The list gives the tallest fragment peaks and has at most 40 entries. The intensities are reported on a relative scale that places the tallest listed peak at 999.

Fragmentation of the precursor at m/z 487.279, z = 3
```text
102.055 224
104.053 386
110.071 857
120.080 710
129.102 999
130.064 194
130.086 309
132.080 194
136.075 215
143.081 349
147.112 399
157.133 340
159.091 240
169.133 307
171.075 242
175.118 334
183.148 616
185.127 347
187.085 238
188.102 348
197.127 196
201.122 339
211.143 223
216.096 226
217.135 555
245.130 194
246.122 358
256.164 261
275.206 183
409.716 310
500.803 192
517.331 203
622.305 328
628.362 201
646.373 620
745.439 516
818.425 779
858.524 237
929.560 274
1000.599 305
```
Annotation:
y1 147.112
y2 275.206
y4 517.331
y5 646.373
y6 745.439
y7 858.524
y8 929.560
y9 1000.599
y9(2+) 500.803
b2 216.096
y1-H2O 129.102
y1-NH3 130.086
y5-H2O 628.362
a2 188.102
LAA internal 256.164
immonium E 102.055
immonium M 104.053
Suggested sequence: NTMLAALVEELKK
Confidence: very high, 99%
PTMs: none
Monoisotopic mass: 1458.8116 Da
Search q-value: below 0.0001
Measured neutral mass: 1458.815 Da
Order not shown by the fragments: N1-T2, M3-L4, E10-L11

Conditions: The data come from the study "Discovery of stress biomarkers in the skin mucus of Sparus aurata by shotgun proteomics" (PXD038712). organism=Sparus aurata. Recorded for this sample: material: skin mucus; treatment: hypoxia. Enzymatic digestion was performed using trypsin. Acquisition was done on Q Exactive.